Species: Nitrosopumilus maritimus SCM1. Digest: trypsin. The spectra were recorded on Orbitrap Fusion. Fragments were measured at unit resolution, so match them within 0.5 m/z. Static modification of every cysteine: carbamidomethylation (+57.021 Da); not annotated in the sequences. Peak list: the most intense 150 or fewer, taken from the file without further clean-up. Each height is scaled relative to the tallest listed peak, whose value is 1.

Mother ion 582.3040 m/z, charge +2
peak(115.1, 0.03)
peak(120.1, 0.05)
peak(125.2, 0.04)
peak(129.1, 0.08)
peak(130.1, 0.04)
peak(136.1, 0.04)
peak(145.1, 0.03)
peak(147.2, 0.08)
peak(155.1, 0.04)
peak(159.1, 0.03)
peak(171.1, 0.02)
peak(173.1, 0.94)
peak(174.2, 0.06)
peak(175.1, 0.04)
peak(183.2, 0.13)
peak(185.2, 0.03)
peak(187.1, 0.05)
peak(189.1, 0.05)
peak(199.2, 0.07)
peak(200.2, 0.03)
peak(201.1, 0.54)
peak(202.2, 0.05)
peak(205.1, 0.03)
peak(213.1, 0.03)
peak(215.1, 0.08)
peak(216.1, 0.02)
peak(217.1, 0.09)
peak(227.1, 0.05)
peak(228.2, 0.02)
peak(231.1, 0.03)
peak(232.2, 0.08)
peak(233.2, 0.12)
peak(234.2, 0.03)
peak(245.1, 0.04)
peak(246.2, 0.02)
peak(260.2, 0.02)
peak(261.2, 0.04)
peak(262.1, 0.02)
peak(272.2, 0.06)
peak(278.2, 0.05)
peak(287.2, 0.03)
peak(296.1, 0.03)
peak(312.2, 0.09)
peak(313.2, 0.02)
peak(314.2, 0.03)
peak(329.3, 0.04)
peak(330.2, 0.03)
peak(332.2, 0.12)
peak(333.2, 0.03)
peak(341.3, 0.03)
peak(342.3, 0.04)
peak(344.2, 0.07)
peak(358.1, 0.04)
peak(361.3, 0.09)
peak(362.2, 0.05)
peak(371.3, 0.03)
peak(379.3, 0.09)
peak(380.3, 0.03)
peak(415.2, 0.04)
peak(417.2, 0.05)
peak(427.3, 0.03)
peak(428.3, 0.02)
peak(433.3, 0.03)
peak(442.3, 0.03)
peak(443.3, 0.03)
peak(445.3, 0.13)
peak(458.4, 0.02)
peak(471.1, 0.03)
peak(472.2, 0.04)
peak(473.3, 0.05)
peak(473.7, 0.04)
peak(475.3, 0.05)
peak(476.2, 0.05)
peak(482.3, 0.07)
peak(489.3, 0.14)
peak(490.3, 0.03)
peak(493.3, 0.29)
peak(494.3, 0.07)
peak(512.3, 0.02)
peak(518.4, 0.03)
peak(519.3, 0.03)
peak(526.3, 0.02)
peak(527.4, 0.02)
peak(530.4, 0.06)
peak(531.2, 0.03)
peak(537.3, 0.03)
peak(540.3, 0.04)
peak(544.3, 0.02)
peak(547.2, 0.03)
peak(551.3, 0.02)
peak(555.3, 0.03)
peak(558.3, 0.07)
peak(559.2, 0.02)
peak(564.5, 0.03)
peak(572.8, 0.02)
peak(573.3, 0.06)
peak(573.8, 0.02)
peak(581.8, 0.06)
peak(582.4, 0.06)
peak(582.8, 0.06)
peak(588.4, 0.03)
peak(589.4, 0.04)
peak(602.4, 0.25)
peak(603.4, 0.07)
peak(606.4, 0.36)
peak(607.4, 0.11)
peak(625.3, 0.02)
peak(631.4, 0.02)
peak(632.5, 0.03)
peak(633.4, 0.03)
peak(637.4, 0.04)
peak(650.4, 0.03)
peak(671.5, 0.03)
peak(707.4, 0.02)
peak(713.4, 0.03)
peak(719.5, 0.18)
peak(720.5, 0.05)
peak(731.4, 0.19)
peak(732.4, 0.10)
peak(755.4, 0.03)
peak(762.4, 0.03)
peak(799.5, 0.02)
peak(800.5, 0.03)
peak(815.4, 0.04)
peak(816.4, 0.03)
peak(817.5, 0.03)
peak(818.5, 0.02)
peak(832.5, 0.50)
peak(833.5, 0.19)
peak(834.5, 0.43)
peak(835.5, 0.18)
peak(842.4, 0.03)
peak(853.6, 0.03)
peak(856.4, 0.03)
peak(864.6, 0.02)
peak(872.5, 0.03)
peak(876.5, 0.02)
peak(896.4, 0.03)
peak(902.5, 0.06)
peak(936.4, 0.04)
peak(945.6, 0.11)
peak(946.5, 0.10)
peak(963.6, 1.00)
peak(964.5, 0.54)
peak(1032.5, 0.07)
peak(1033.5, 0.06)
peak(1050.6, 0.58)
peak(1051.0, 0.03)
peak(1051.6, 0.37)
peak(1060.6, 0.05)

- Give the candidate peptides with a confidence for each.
  LSEDIINTMK (prob. 0.99)

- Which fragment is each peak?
  129.1: y(1)-H2O, 147.2: y(1), 173.1: a(2), 183.2: b(2)-H2O, 201.1: b(2), 261.2: y(2)-NH3, 278.2: y(2), 312.2: b(3)-H2O, 361.3: y(3)-H2O, 379.3: y(3), 380.3: y(3) isotope, 417.2: a(4), 427.3: b(4)-H2O, 445.3: b(4), 475.3: y(4)-H2O, 493.3: y(4), 494.3: y(4) isotope, 540.3: b(5)-H2O, 558.3: b(5), 559.2: b(5) isotope, 589.4: y(5)-NH3, 606.4: y(5), 607.4: y(5) isotope, 671.5: b(6), 719.5: y(6), 720.5: y(6) isotope, 834.5: y(7), 835.5: y(7) isotope, 945.6: y(8)-H2O, 963.6: y(8), 964.5: y(8) isotope, 1032.5: y(9)-H2O, 1050.6: y(9)

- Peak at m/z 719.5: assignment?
  m/z 719.5 is identified as y(6), representing the last 6 residues (IINTMK), charge 1+.